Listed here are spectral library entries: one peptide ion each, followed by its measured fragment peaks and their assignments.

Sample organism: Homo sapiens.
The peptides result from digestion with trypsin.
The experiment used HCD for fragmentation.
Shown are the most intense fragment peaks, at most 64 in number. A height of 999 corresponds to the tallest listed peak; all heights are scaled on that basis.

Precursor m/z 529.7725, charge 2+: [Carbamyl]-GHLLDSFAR
120.080|79[F immonium] 129.102|40 130.086|22 136.075|29 147.113|43
150.066|21 157.133|18 158.092|52[y1-NH3] 159.091|25 167.092|196
169.133|17 175.119|238[y1] 178.061|59 193.072|38 195.087|246
197.128|23 207.112|24[int. SF-CO] 210.098|246[a2] 221.066|126 223.155|97[int. HL-CO]
229.129|92[y2-NH3] 235.107|24[int. SF] 238.093|999[b2] 246.156|30[y2] 251.150|89[int. HL]
283.143|19 285.134|18 295.184|17 298.139|19[int. LDS-H2O] 306.157|19
308.171|85 316.150|34[int. LDS] 316.165|18 323.182|81[a3] 332.124|36[int. DSF-H2O]
333.191|64 334.150|36 346.224|20 350.134|28[int. DSF] 351.177|220[b3]
376.197|55[y3-NH3] 393.224|33[y3] 421.171|22[int. DSFA] 462.245|23[y4-H2O] 463.227|21[y4-NH3]
464.259|29[b4] 479.259|17[int. HLLD] 479.757|58[y8^2] 480.255|616[y4] 490.750|99
501.245|17 508.267|17 534.253|17 577.271|18[y5-H2O] 578.255|26[y5-NH3]
579.289|20[b5] 595.282|348[y5] 690.355|26[y6-H2O] 691.338|24[y6-NH3] 708.365|767[y6]
803.437|23[y7-H2O] 804.424|22[y7-NH3] 821.449|721[y7] 831.432|21
ID confidence: 0.99

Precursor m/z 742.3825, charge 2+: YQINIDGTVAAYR
110.072|54 113.599|20 119.050|28 120.081|46 123.118|23
126.839|19 129.103|68 130.087|25 130.632|24 131.118|32
136.076|999[Y immonium] 147.044|32 157.134|135 169.098|30 175.120|83[y1]
181.098|399 187.145|48 200.140|68[int. IN-CO] 208.987|26 214.155|32
215.138|49 219.114|50 228.135|185[int. IN] 239.673|27 240.135|65
264.133|31[a2] 273.301|28 275.103|173[b2-NH3] 277.430|36 292.130|904[b2]
305.375|35 405.213|74[b3] 409.219|41[y3] 460.660|43 474.233|38
502.229|54[b4-NH3] 519.255|51[b4] 578.293|43 579.331|45[y5] 632.343|39[b5]
719.384|52[y7-H2O] 737.398|530[y7] 852.420|635[y8] 965.506|160[y9] 1023.463|52
1079.550|669[y10] 1154.568|61 1192.631|666[y11]
ID confidence: 0.99

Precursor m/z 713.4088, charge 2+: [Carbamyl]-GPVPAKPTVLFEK
120.081|126[F immonium] 127.086|151 129.102|569[y1-H2O] 130.086|142[y1-NH3] 141.102|107[int. PA-CO]
147.113|254[y1] 153.066|39 155.081|286 169.097|135[int. PA] 169.133|276[int. PV-CO]
170.092|108[a2] 175.119|67 187.107|41 197.128|45[int. PV] 198.087|868[b2]
200.139|128[int. AK] 226.155|397[int. KP] 240.134|71 244.165|159 249.123|36[int. FE-CO]
252.134|58 254.150|88 258.144|205[y2-H2O] 269.160|592[a3] 276.155|138[y2]
277.118|41[int. FE] 280.165|97[int. PTV-H2O] 286.176|35 297.155|201[b3] 297.192|525[int. PAK]
298.176|124[int. PTV] 383.264|45 410.239|89 411.260|185[int. PTVL] 423.223|260[y3]
428.249|311 481.289|54[y8^2] 495.291|41[int. PAKPT] 536.307|159[y4] 539.352|46
540.318|48 558.328|107[int. PTVLF] 565.333|294[y10^2] 566.364|43 576.349|65
594.360|244[int. PAKPTV] 635.375|72[y5] 686.427|44 687.370|90[int. PTVLFE] 691.903|45
707.444|339 815.466|107[y7-H2O] 833.475|999[y7] 847.503|62 854.512|190
890.508|52[b9] 960.588|51 961.570|170[y8] 983.554|155 1001.565|42
1032.608|125[y9] 1111.650|46[y10-H2O] 1129.660|822[y10] 1228.722|43[y11]
ID confidence: 0.99

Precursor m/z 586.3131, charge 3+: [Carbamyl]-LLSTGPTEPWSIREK
129.102|314[a1] 147.113|26[y1] 157.097|317[b1] 171.113|27[int. PT-CO] 173.128|23[int. LS-CO]
181.097|35[int. PT-H2O] 185.165|25 199.108|25[int. PT] 199.180|113 201.123|27[int. LS]
213.160|30 227.176|53 238.119|59 248.160|50 256.126|43
270.181|151[b2] 310.139|58[int. PTE-H2O] 328.150|41[int. PTE] 339.166|25 339.203|44[b3-H2O]
367.161|42 385.172|41[int. GPTE] 432.256|63[y3] 440.249|24[b4-H2O] 458.256|76[b4]
468.209|25 513.773|34[y8-H2O^2] 537.232|30 545.340|30[y4] 555.238|34
612.823|26[y10-H2O^2] 621.827|185[y10^2] 632.375|123[y5] 641.338|32[y11-H2O^2] 650.338|260[y11^2]
658.857|33 659.359|59 691.857|62[y12-H2O^2] 700.356|31 700.862|103[y12^2]
706.395|33 706.901|34 715.403|30 715.900|64 717.854|48
735.373|36[y13-H2O^2] 738.047|39 744.379|243[y13^2] 749.375|21 772.444|52
787.410|72 800.919|102[y14^2] 818.453|75[y6] 897.497|38[y7-H2O] 898.487|52
915.506|999[y7] 926.438|47 983.486|41 1026.542|21[y8-H2O] 1044.552|107[y8]
1145.599|84[y9] 1201.638|22 1242.646|55[y10] 1299.670|55[y11]
ID confidence: 0.99

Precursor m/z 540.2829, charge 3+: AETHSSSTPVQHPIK
101.072|275[Q immonium] 102.056|159[E immonium] 110.072|686[H immonium] 129.067|79 129.103|291[y1-H2O]
130.087|320[y1-NH3] 147.114|486[y1] 156.078|70 169.134|275[int. PV-CO] 171.114|63
173.093|376[a2] 173.129|499 175.120|338 183.151|92[int. PI-CO] 197.130|82[int. PV]
201.088|260[b2] 211.145|66[int. PI] 221.105|68[int. TH-H2O] 235.119|70[int. HP] 239.116|155[int. TH]
249.101|71 260.198|71[y2] 277.087|73 294.184|80 306.162|182
322.700|81 325.188|71[int. PVQ] 357.252|819[y3] 378.173|81 393.192|86
395.165|119 409.750|808[y7^2] 415.199|74 421.187|75[b4-H2O] 434.252|65
439.195|85[b4] 462.249|375[int. PVQH] 476.300|278[y4-H2O] 494.314|162[y4] 501.239|68
502.228|91 505.475|74 526.228|168[b5] 531.252|83 577.254|88
595.250|76[b6-H2O] 605.343|208[y5-NH3] 613.261|186[b6] 622.373|485[y5] 636.277|156
664.270|186 672.384|74[int. PVQHPI] 682.284|440[b7-H2O] 700.291|229[b7] 721.442|387[y6]
750.323|181 757.320|69 765.314|295 777.355|82 783.328|466[b8-H2O]
801.336|330[b8] 818.496|999[y7] 878.380|221 997.467|93[b10]
ID confidence: 0.99